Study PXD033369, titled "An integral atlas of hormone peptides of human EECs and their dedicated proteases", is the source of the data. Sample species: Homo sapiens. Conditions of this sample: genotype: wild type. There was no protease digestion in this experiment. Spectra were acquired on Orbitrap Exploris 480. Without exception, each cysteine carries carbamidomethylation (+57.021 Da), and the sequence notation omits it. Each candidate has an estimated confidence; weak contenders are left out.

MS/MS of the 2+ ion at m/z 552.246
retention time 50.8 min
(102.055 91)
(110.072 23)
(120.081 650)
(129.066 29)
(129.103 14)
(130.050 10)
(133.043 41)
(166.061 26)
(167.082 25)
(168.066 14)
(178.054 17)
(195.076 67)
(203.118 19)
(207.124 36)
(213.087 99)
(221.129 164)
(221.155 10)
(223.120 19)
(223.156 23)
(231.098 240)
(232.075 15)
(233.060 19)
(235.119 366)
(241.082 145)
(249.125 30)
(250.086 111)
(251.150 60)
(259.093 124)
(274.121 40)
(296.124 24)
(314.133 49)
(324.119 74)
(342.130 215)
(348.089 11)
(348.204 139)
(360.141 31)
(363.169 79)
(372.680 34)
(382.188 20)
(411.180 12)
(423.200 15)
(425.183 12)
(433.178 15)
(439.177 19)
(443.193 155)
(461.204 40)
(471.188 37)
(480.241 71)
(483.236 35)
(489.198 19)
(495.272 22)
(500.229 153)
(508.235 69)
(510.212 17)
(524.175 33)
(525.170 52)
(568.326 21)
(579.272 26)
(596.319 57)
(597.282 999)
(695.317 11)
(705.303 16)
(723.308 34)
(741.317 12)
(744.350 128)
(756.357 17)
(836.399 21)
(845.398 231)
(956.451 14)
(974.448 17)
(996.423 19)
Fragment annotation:
ion	m/z
y2	250.086
y3	363.169
y4	500.229
y5	597.282
y6	744.350
y6++	372.680
y7	845.398
y7++	423.200
y8	974.448
b2	259.093
b3	360.141
b6	741.317
y2-H2O	232.075
b2-H2O	241.082
b3-H2O	342.130
b4-H2O	489.198
b6-H2O	723.308
b7-H2O	836.399
b8-H2O	996.423
a1	102.055
a2	231.098
internal PH-CO	207.124
internal TF-CO	221.129
internal HI-CO	223.156
internal PH	235.119
internal TF	249.125
internal HI	251.150
internal IC	274.121
internal PHI	348.204
internal FPH	382.188
internal HIC	411.180
internal TFPH	483.236
internal FPHI	495.272
internal PHIC	508.235
imm H	110.072
imm F	120.081
imm C(cam)	133.043
ID: EETFPHICA
ID confidence: 0.99
Not ruled out: none found
Elemental formula: C48H70N12O16S | Backbone bonds with an ion: 7 of 8 | From protein: Mucin-6 (MUC6, Q6W4X9) | Position in protein: 626-634 | Taxon: Homo sapiens | Observed mass: 1102.477 Da